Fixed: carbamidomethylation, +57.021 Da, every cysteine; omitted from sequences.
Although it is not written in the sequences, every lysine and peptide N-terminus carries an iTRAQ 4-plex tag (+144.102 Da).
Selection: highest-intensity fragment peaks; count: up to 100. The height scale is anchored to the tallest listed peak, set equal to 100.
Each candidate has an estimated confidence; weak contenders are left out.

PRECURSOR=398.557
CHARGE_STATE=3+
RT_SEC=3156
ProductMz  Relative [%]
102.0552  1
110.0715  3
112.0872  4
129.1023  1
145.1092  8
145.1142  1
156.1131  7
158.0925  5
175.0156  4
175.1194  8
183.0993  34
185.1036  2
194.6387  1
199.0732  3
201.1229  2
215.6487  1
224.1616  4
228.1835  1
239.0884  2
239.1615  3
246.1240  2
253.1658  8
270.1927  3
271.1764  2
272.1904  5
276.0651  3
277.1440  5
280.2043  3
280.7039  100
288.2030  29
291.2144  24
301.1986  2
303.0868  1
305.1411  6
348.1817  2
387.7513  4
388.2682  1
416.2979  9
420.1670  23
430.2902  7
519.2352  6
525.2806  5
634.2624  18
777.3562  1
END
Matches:
#1 CDVDIRK: 99%
Elemental formula: C44[13C]6H88N14[15N]2O15S; Precursor neutral mass: 1192.649 Da; Order not fixed by the main ion series: none
What each peak is: 291.2144 -> y1+ | 224.1616 -> y2++ | 280.7039 -> y3++ | 387.7513 -> y5++ | 305.1411 -> b1+ | 420.1670 -> b2+ | 519.2352 -> b3+ | 634.2624 -> b4+ | 430.2902 -> y2-NH3+ | 215.6487 -> y2-NH3++ | 272.1904 -> y3-NH3++ | 277.1440 -> a1+ | 270.1927 -> internal-IR | 112.0872 -> imm. R-NH3 | 145.1092 -> whole tag

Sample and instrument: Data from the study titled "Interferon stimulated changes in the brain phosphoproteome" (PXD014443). In terms of species, the sample is from Mus musculus. Sample details: material: primary astrocytes; extract: singly phosphorylated peptides; fraction: 2. Digestion of the proteins employed trypsin. MS used: Q Exactive.